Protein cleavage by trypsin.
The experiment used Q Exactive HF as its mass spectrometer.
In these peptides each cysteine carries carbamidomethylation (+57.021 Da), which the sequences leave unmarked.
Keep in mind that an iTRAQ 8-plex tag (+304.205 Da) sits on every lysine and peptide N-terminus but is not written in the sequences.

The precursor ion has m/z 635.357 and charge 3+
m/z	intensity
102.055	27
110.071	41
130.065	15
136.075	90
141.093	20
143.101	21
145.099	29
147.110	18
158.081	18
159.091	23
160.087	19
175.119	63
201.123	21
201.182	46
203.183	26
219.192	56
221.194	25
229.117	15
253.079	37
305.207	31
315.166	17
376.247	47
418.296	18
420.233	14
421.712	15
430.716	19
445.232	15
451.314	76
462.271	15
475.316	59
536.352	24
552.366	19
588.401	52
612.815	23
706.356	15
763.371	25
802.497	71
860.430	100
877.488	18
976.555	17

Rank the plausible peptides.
{"AVLVDLEPGTMEAVR": "99%"}

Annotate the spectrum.
  102.055 immonium E
  175.119 y1
  376.247 b1
  421.712 y8-H2O^2+
  430.716 y8^2+
  475.316 b2
  588.401 b3
  706.356 y6
  763.371 y7
  802.497 b5
  860.430 y8

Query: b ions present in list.
b1, b2, b3 and b5.

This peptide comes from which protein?
Tubulin beta chain (tub, A0A3S5HJG4), residues 63 to 77; number of other genes with the same peptide: 1.